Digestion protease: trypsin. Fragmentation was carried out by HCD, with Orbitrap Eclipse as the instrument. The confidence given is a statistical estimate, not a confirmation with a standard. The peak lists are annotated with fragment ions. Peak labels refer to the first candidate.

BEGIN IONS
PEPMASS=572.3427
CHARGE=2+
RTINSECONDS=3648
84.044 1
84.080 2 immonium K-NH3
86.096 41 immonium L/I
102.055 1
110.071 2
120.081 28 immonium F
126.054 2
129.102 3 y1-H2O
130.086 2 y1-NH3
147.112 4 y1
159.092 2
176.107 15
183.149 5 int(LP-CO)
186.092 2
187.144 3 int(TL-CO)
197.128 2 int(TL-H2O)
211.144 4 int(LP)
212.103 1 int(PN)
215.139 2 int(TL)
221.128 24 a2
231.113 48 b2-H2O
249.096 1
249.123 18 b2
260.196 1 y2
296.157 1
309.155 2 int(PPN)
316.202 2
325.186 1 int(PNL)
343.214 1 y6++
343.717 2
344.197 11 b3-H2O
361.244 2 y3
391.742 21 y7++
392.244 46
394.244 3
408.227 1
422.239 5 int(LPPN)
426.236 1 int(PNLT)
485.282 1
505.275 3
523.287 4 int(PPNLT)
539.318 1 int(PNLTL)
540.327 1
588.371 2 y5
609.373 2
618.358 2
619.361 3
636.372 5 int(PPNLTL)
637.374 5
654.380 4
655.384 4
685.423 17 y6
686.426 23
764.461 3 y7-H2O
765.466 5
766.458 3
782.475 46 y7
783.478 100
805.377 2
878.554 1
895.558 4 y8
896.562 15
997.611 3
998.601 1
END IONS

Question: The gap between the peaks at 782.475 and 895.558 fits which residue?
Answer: Here the gap is 113.083, a match for leucine or isoleucine (L/I) with its residue mass of 113.084.

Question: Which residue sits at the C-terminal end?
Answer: The residue is lysine (K).

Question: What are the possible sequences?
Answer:
* FTLPPNLTLK - 0.99

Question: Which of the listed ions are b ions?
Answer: b2.

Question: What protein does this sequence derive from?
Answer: Glycolate oxidase 1 (GLO1, Q9LRR9), residues 172 to 181; number of other genes with the same peptide: 7.